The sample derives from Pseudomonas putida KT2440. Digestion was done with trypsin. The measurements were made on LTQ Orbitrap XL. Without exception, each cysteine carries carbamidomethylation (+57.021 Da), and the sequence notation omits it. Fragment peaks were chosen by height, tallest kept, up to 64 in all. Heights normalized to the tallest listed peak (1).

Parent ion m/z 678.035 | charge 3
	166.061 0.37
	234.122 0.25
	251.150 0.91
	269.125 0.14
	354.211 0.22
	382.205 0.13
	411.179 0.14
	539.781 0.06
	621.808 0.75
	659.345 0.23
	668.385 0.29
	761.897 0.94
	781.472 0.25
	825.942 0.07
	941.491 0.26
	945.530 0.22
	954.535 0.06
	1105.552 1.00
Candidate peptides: {"GPNLKPLYAHCLGGGPKPR": "probable"}
Modifications: only the fixed ones
Chemical formula: C91H146N28O23S
Matched intensity: 41%
Protein's organism: Pseudomonas putida
Residues the ladder does not order: G1-N3, P6-A9, G13-R19
Matched peaks:
- b3+, 269.125
- a4+, 354.211
- b4+, 382.205
- HCL internal, 411.179
- y10++, 539.781
- y7+, 668.385
- y14++, 761.897
- y8+, 781.472
- y15++, 825.942
- y9+, 941.491
- b9+, 954.535